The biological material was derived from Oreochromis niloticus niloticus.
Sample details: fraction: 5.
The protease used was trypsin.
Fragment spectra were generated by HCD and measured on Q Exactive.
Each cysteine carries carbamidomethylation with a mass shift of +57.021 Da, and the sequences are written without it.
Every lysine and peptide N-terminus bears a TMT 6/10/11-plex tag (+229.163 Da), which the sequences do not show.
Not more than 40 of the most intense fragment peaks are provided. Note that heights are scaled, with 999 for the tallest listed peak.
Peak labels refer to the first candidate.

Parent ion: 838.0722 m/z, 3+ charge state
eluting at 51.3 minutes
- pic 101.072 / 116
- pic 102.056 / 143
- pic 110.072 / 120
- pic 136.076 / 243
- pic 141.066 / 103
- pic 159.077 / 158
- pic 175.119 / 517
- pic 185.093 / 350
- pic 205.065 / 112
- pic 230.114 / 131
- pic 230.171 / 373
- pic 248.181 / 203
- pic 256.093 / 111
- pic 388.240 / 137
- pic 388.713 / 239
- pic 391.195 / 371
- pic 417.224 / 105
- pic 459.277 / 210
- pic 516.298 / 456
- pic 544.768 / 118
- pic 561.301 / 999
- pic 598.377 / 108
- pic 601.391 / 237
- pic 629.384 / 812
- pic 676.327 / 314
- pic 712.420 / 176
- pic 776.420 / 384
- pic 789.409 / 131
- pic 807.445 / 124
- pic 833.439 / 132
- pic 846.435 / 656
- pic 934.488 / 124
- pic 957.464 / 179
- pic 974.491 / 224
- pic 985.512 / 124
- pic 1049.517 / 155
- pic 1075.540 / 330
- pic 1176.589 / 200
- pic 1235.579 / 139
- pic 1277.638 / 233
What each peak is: 175.119: y1 +R | 391.195: y3 +SE | 561.301: y5 +GL | 676.327: y6 +D | 789.409: y7 +L | 846.435: y8 +G | 974.491: y9 +Q | 1075.540: y10 +T | 1176.589: y11 +T | 1277.638: y12 +T | 388.240: b2 +GT | 459.277: b3 +A | 516.298: b4 +G | 629.384: b5 +L | 776.420: b6 +M(ox) | 833.439: b7 +G | 934.488: b8 +T | 1049.517: b9 +D | 1235.579: b11 +GE | 957.464: y9-NH3 | 712.420: b6-CH4SO | 985.512: b9-CH4SO | 601.391: a5 | 141.066: GT-H2O internal | 159.077: GT internal | 205.065: M(ox)G internal | 230.114: TQ internal | 101.072: imm(Q) | 102.056: imm(E) | 230.171: whole tag
Candidate sequences: {"GTAGLM(ox)GTDGETTTQGLDGLSER": "99%"}
PTMs: oxidation on M6; Precursor mass error: -0.6 ppm; Explained intensity: 83%; Backbone bonds with an ion: 18 of 22; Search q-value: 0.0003; Taxon: Oreochromis niloticus; Observed mass: 2511.195 Da; Order not fixed by the main ion series: G1-T2, G10-E11, G19-L20, S21-E22